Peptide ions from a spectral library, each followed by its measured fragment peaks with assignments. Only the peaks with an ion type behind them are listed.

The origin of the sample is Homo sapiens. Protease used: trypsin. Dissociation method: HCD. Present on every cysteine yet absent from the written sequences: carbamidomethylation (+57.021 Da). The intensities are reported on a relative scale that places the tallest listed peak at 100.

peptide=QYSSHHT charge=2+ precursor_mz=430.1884
101.0707 = 18 <a1>; 110.0712 = 100 <H immonium>; 120.0657 = 12 <y1>; 136.0757 = 45 <Y immonium>; 239.1142 = 28 <y2-H2O>; 257.1246 = 46 <y2>
264.1341 = 18 <a2>; 274.1193 = 9 <b2-H2O>; 275.6238 = 10 <y5-H2O²⁺>; 284.6293 = 13 <y5²⁺>; 312.1301 = 15 <internal SSH>; 361.6553 = 8 <b6-H2O²⁺>
362.1482 = 9 <b6-NH3²⁺>; 370.6581 = 19 <b6²⁺>; 376.1724 = 6 <y3-H2O>; 394.1838 = 9 <y3>; 421.1866 = 32 <prec-H2O²⁺>; 421.6759 = 24 <prec-NH3²⁺>
448.1820 = 8 <b4-H2O>; 449.1898 = 12 <internal SSHH>; 481.2161 = 10 <y4>; 550.2399 = 11 <y5-H2O>; 568.2450 = 32 <y5>; 585.2410 = 20 <b5-H2O>
731.3073 = 6 <y6>
Conf.: confident, 99%